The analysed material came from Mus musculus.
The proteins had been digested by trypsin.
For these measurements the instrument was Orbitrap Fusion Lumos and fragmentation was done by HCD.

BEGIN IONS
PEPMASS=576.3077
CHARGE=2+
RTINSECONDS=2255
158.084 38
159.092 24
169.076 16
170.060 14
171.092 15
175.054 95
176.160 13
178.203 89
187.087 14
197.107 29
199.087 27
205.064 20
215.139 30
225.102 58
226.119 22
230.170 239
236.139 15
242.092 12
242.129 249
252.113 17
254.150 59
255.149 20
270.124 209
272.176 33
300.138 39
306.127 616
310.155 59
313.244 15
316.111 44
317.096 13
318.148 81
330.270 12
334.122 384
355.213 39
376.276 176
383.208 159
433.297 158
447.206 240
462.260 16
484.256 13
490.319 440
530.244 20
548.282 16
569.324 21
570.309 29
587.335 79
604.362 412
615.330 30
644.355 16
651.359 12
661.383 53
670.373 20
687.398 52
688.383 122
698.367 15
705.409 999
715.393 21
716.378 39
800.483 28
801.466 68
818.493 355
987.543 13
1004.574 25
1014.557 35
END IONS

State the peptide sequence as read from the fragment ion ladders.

With m/z 576.3077 and charge 2+, the precursor has a neutral mass of 1150.601 Da.

y series, C-terminal residue first, counted from water plus a proton (19.018):
y1 376.276: +357.258 = K(+229.16)
y2 433.297: +57.021 = G
y3 490.319: +57.022 = G
y4 604.362: +114.043 = N
y5 705.409: +101.047 = T
y6 818.493: +113.084 = L/I
y7 1004.574: +186.081 = W
From the last y ion up to MH+: 147.03 = M(+15.99)

b ladder (N-terminus first), start = proton (1.007):
b2 334.122: +333.115 = a gap that may be M(+15.99) + W (this step gives no order)
b3 447.206: +113.084 = L/I

Match = M(ox)WITNGGK(tmt), mass (calc.) = 1150.601 Da. The ladders do not distinguish L from I.

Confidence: high
Interpreted peaks: W immonium 159.09 | internal IT 215.14 | cleaved tag 230.17 | b2-CH4SO 270.12 | a2 306.13 | b2-H2O 316.11 | b2 334.12 | y1 376.28 | b3-CH4SO 383.21 | y2 433.30 | b3 447.21 | b4-CH4SO 484.26 | y3 490.32 | b4-H2O 530.24 | y4-NH3 587.34 | y4 604.36 | y5-H2O 687.40 | y5-NH3 688.38 | y5 705.41 | y6-H2O 800.48 | y6-NH3 801.47 | y6 818.49 | y7-NH3 987.54 | y7 1004.57